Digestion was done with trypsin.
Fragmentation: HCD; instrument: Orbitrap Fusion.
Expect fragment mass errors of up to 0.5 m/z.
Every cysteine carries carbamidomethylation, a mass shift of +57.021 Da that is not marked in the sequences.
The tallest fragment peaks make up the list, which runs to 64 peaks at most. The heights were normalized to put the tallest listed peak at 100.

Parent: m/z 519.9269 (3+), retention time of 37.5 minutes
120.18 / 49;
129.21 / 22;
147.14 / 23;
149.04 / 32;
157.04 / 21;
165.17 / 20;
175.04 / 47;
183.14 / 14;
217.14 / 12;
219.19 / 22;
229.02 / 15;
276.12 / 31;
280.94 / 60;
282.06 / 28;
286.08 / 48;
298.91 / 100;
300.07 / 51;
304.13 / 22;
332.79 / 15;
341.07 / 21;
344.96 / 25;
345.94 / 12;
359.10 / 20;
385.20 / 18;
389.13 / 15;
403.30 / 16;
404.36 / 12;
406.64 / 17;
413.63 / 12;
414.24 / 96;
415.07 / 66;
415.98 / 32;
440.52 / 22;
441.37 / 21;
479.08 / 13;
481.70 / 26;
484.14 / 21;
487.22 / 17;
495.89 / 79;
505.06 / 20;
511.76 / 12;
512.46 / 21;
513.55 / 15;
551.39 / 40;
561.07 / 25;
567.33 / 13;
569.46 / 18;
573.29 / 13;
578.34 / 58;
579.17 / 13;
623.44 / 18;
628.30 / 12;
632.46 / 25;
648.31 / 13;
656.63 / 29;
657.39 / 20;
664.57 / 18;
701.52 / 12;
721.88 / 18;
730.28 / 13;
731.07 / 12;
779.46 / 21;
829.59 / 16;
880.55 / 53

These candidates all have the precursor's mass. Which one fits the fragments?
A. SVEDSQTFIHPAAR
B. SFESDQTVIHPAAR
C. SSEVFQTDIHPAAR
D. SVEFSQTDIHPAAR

SSEVFQTDIHPAAR, choice C. Count of matched b and y ions: 8 for A, 7 for B, 15 for C and 11 for D.

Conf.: very high
Labelled peaks: 414.24 y4; 578.34 y10^2; 880.55 y8; 120.18 immonium F; 286.08 b3-18; 175.04 y1 or b2; 551.39 y5; 276.12 a3; 147.14 a2; 304.13 b3; 779.46 y7 or b7; 157.04 b2-18 or y1-18; 505.06 y9^2; 664.57 y6; 385.20 b4-18; 403.30 b4